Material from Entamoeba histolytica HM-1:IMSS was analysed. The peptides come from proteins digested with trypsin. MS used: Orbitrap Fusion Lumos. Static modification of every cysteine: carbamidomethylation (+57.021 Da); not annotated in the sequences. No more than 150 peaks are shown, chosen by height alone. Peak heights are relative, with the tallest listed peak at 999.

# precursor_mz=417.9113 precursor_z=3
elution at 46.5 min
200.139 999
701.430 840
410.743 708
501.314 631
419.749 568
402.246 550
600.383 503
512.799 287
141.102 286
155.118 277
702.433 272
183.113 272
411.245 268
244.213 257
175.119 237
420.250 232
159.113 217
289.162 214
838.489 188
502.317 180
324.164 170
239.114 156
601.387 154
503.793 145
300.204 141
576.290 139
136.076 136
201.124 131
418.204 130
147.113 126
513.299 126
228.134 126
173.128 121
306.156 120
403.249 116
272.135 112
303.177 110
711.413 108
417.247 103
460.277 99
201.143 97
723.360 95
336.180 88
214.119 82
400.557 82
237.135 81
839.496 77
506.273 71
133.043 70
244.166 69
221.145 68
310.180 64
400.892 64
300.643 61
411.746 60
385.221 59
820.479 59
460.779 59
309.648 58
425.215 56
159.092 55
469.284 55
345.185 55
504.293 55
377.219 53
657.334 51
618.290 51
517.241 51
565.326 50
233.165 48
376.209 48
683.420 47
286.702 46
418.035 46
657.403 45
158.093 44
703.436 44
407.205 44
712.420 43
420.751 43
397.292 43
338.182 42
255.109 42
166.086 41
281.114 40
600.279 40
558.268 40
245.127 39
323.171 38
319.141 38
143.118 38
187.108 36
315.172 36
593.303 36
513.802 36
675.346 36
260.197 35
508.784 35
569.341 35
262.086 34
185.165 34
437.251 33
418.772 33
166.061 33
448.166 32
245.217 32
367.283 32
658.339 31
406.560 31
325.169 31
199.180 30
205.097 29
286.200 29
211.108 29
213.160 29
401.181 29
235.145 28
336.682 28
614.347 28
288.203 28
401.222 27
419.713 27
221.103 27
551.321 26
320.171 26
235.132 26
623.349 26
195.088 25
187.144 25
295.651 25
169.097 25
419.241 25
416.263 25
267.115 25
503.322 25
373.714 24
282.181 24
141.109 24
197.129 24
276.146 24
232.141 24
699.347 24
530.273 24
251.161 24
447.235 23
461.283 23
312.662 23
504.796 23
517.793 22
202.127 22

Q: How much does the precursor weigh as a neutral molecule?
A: The m/z less the proton mass (1.00728), all multiplied by 3, is 1250.712 Da.

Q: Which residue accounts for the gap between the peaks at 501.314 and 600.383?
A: The separation is 99.069, consistent with valine (V) at residue mass 99.068.

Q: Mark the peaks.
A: [(175.119, "y1"), (289.162, "y2"), (402.246, "y3"), (501.314, "y4"), (251.161, "y4²⁺"), (600.383, "y5"), (701.430, "y6"), (838.489, "y7"), (419.749, "y7²⁺"), (469.284, "y8²⁺"), (512.799, "y9²⁺"), (569.341, "y10²⁺"), (228.134, "b2"), (376.209, "b7²⁺"), (158.093, "y1-NH3"), (272.135, "y2-NH3"), (385.221, "y3-NH3"), (683.420, "y6-H2O"), (820.479, "y7-H2O"), (410.743, "y7-H2O²⁺"), (460.277, "y8-H2O²⁺"), (503.793, "y9-H2O²⁺"), (211.108, "b2-NH3"), (200.139, "a2"), (159.113, "int SV-CO"), (169.097, "int SV-H2O"), (173.128, "int IS-CO"), (183.113, "int IS-H2O"), (185.165, "int VL-CO"), (187.108, "int SV"), (201.124, "int IS"), (213.160, "int VL"), (221.103, "int HT-H2O"), (237.135, "int VH"), (239.114, "int HT"), (306.156, "int SVH-H2O"), (320.171, "int VHT-H2O"), (324.164, "int SVH"), (338.182, "int VHT"), (425.215, "int SVHT"), (437.251, "int ISVH"), (201.143, "a2+i"), (202.127, "int IS+i"), (325.169, "int SVH+i"), (403.249, "y3+i"), (411.245, "y7-H2O²⁺+i"), (411.746, "y7-H2O²⁺+2i"), (420.250, "y7²⁺+i"), (420.751, "y7²⁺+2i"), (460.779, "y8-H2O²⁺+i"), (461.283, "y8-H2O²⁺+2i"), (502.317, "y4+i"), (503.322, "y4+2i"), (504.293, "y9-H2O²⁺+i"), (504.796, "y9-H2O²⁺+2i"), (513.299, "y9²⁺+i"), (513.802, "y9²⁺+2i"), (601.387, "y5+i"), (702.433, "y6+i"), (703.436, "y6+2i"), (839.496, "y7+i")]

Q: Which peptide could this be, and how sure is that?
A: NISVHTVVLNR, confident

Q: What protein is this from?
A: Galactose/N-acetyl-D-galactosamine lectin heavy subunit 1 (hgl1, P32022), residues 337 to 347 (other genes whose proteins hold it: 3).

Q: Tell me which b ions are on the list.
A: b2 and b7.